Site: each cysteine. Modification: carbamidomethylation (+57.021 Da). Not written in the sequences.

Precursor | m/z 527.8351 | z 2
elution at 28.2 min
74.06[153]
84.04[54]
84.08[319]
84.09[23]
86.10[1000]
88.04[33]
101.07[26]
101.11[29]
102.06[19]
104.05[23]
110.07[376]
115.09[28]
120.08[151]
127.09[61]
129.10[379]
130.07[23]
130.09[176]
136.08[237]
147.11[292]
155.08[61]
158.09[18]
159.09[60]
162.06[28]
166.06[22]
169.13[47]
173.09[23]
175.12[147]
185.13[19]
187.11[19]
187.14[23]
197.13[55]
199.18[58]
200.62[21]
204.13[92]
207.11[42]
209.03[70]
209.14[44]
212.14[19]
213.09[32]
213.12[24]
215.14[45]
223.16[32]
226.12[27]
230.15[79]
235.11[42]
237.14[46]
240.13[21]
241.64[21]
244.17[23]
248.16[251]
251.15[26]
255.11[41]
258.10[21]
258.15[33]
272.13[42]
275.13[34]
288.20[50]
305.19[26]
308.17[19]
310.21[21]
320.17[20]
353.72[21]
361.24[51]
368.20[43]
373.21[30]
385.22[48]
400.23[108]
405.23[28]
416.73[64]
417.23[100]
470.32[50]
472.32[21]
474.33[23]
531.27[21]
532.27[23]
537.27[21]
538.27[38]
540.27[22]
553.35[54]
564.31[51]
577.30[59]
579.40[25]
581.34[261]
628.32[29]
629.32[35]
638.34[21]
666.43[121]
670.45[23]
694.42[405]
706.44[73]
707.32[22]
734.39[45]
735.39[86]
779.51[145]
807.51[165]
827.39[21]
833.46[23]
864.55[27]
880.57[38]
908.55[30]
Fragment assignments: 147.11 = y1 +K, 248.16 = y2 +T, 361.24 = y3 +L, 474.33 = y4 +I, 670.45 = y6 +PV, 470.32 = y8 2+ +RL, 272.13 = b2 +DR, 385.22 = b3 +L, 241.64 = b4 2+ +P, 581.34 = b5 +V, 694.42 = b6 +I, 807.51 = b7 +L, 908.55 = b8 +T, 129.10 = y1-H2O, 130.09 = y1-NH3, 230.15 = y2-H2O, 255.11 = b2-NH3, 564.31 = b5-NH3, 88.04 = a1, 553.35 = a5, 666.43 = a6, 779.51 = a7, 880.57 = a8, 169.13 = int. PV-CO, 187.14 = int. LT-CO, 197.13 = int. PV, 215.14 = int. LT, 310.21 = int. LPV, 74.06 = Imm-T, 84.08 = Imm-K-NH3, 86.10 = Imm-L/I, 101.11 = Imm-K
Proposed peptide: DRLPVILTK (prob. 0.99)
Mods: none
Molecular formula: C48H87N13O13
Precursor mass error: +1.0 ppm
Intensity explained: 58%
Cleavages seen: 8 of 8
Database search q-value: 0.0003
Precursor neutral mass: 1053.656 Da

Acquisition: Organism of origin: Trichuris suis. Proteins were proteolysed with trypsin. The peptides were measured on Q Exactive.